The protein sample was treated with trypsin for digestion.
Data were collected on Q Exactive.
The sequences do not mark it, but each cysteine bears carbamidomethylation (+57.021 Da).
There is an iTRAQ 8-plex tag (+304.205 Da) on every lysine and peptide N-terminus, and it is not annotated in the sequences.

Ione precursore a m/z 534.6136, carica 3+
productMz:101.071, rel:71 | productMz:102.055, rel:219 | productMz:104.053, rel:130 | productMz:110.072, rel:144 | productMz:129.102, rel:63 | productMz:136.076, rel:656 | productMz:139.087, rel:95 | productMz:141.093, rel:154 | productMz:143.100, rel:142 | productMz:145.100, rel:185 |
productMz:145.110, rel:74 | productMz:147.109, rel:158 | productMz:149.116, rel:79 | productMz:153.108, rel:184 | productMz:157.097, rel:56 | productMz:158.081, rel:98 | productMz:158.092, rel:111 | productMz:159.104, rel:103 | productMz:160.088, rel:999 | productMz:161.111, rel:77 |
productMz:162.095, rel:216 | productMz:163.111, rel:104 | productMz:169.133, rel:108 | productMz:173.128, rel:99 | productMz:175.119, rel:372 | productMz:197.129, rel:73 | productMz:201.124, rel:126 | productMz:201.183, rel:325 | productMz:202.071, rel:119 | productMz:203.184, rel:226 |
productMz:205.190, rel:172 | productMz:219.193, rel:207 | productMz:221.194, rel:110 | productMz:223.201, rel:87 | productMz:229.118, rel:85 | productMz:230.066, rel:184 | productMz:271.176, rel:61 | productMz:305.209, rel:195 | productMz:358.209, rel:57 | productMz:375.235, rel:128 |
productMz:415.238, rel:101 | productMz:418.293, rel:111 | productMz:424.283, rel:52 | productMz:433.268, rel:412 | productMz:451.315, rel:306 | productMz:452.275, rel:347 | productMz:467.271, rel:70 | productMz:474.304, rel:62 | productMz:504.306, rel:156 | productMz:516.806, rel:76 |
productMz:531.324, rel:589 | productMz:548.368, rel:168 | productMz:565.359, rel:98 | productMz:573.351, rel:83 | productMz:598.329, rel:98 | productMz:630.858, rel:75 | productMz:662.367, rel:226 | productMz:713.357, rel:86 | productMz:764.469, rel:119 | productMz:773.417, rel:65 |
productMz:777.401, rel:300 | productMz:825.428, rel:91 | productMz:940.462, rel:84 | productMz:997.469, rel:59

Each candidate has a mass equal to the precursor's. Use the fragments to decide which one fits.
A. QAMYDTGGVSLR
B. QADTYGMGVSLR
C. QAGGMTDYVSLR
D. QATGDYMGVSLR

Choose D, QATGDYMGVSLR. Number of matched b and y ions: 6 for A, 8 for B, 5 for C and 11 for D.

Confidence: 99%
Peak labels: Imm-Q = 101.071; Imm-M = 104.053; Imm-Y = 136.076; y1-NH3 = 158.092; y1 = 175.119; y2-NH3 = 271.176; cleaved tag = 305.209; y3-NH3 = 358.209; y3 = 375.235; b1 = 433.268; y4 = 474.304; b2 = 504.306; y5 = 531.324; b4 = 662.367; b5 = 777.401; y7 = 825.428; b6 = 940.462; y9 = 997.469